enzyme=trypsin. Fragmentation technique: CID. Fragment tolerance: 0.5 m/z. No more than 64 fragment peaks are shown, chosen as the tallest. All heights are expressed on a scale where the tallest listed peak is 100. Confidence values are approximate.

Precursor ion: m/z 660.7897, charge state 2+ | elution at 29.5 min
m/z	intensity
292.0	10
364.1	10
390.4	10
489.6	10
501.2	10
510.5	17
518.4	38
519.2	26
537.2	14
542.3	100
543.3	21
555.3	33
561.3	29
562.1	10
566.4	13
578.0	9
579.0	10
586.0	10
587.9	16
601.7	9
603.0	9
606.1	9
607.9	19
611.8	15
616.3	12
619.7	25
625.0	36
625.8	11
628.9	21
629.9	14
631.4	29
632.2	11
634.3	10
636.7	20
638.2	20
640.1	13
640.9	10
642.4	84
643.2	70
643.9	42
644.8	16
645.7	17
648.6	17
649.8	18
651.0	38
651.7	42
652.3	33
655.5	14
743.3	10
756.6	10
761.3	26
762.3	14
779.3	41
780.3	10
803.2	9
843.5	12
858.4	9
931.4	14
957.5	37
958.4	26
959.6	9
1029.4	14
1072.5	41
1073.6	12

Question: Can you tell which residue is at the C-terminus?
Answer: Lysine (K)

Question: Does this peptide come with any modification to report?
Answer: Yes, oxidation on M2.

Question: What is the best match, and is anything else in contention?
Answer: TM[+15.9949]DPNDIQNEK (0.99)

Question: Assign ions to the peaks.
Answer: b3 (364.1), y3 (390.4), y4 (518.4), y5 (631.4), y5 M+1 (632.2), prec-H2O++ (651.7), b7 (803.2), b8 (931.4), y8 (957.5), y8 M+1 (958.4), y9 (1072.5), y9 M+1 (1073.6)

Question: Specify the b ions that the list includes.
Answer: b3, b7 and b8.

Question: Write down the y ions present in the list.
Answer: y3, y4, y5, y8 and y9.

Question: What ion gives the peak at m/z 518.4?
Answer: It is y4 at m/z 518.4: the last 4 residues (QNEK), charge 1+.

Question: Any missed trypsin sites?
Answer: None were missed.